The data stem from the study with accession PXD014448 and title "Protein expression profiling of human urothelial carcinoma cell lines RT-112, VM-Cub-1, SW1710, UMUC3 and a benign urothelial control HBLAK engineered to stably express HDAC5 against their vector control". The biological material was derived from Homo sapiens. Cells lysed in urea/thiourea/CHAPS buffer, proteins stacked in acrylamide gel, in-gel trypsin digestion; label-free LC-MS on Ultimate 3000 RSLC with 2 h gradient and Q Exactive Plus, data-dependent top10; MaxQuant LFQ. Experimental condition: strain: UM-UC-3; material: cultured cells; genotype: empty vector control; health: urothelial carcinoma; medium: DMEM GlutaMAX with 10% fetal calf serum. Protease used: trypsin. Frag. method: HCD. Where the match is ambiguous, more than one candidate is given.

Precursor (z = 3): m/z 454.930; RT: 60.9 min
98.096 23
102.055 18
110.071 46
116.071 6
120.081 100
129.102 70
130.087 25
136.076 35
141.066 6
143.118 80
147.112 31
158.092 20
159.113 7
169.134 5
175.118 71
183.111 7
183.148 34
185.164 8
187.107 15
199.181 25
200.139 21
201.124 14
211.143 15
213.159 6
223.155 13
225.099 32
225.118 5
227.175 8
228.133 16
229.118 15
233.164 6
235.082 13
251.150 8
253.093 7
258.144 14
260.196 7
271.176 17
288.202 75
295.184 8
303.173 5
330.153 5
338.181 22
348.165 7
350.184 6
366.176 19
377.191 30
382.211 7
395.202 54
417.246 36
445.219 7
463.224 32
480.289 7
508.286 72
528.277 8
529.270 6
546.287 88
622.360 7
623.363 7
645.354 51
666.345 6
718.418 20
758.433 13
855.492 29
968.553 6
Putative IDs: {"[Carbamidomethyl]-ISHLPLVEELR": "moderate, 65%", "ISH[Carbamidomethyl]LPLVEELR": "very weak, 10%", "none of these": "very weak, 25%"}
Measured neutral mass: 1361.768 Da
Fragment ions for the first candidate: y4 546.287, a1 143.118, y2 288.202, b4 508.286, y1 175.118, b3 395.202, y5 645.354, imm(H) 110.071, y3 417.246, LP-CO internal 183.148, SH internal 225.099, b3-H2O 377.191, y7 855.492, SHL internal 338.181, y1-NH3 158.092, b6 718.418, imm(E) 102.055, y2-NH3 271.176, VE internal 229.118, LP internal 211.143, VE-CO internal 201.124, b2 258.144, HL-CO internal 223.155, y6 758.433, y4-H2O 528.277, LV-CO internal 185.164, HL internal 251.150, a4 480.289, LV internal 213.159, b5++ 303.173